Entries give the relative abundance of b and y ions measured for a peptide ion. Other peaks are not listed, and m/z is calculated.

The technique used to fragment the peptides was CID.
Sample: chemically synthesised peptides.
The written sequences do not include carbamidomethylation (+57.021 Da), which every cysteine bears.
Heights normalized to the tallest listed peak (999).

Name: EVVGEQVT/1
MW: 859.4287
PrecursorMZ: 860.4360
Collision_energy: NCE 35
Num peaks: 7
347.193 20 y3
385.208 10 b4
514.251 70 b5
533.257 50 y5
632.325 240 y6
642.309 250 b6
741.378 999 b7

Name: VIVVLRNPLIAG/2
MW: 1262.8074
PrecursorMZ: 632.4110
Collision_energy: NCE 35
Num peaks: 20
260.160 20 y3
411.297 10 b4
446.292 10 b8 2+
470.297 50 y5
476.801 10 y9 2+
502.834 280 b9 2+
524.381 30 b5
526.335 20 y10 2+
559.376 999 b10 2+
582.877 20 y11 2+
584.340 50 y6
594.895 639 b11 2+
680.482 40 b6
740.441 40 y7
794.525 70 b7
853.525 20 y8
952.594 10 y9
1004.661 130 b9
1051.662 20 y10
1117.746 30 b10

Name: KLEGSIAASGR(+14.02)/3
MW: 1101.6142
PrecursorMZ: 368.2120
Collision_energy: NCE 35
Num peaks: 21
167.098 20 y3 2+
202.616 190 y4 2+
238.135 310 y5 2+
246.156 240 y2
258.145 40 b5 2+
294.677 40 y6 2+
314.687 150 b6 2+
333.188 500 y3
338.193 20 y7 2+
350.205 999 b7 2+
371.229 10 b3
385.724 559 b8 2+
404.225 709 y4
429.240 240 b9 2+
457.751 30 b10 2+
475.262 280 y5
487.767 50 y10 2+
515.282 160 b5
628.366 500 b6
699.404 160 b7
770.441 20 b8

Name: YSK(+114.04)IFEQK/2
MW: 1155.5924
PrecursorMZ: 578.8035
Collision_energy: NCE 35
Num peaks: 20
251.103 80 b2
275.171 170 y2
276.145 40 y4 2+
303.666 20 b4 2+
332.687 10 y5 2+
377.200 10 b5 2+
404.214 210 y3
441.721 10 b6 2+
453.756 829 y6 2+
493.241 420 b3
497.272 440 y7 2+
505.751 60 b7 2+
551.282 999 y4
606.325 330 b4
664.366 659 y5
753.393 200 b5
882.436 280 b6
906.504 290 y6
993.536 140 y7
1010.494 230 b7

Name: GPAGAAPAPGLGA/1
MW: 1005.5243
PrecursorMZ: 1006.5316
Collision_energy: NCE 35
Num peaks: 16
354.177 20 b5
414.235 739 y5
425.214 90 b6
485.272 30 y6
522.267 110 b7
582.325 999 y7
593.304 659 b8
653.362 310 y8
690.357 30 b9
724.399 30 y9
747.378 80 b10
781.420 70 y10
852.457 80 y11
860.462 729 b11
917.484 270 b12
949.510 50 y12

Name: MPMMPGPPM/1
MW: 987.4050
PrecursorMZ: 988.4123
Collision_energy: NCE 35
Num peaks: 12
344.164 430 y3
360.141 30 b3
401.185 40 y4
491.181 30 b4
498.238 999 y5
588.234 20 b5
629.279 150 y6
645.256 110 b6
742.308 50 b7
760.319 20 y7
839.361 120 b8
857.372 40 y8

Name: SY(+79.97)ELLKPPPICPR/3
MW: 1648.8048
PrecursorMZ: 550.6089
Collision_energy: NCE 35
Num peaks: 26
272.172 20 y2
321.673 30 y5 2+
331.069 130 b2
370.200 250 y6 2+
407.691 10 b6 2+
418.726 999 y7 2+
432.202 50 y3
456.217 90 b7 2+
460.112 170 b3
482.773 320 y8 2+
504.744 110 b8 2+
539.315 100 y9 2+
545.286 70 y4
573.196 210 b4
595.858 150 y10 2+
609.812 10 b10 2+
642.339 230 y5
660.379 350 y11 2+
686.280 270 b5
689.827 30 b11 2+
738.354 10 b12 2+
739.392 150 y6
781.894 40 y12 2+
814.375 60 b6
836.445 130 y7
911.427 30 b7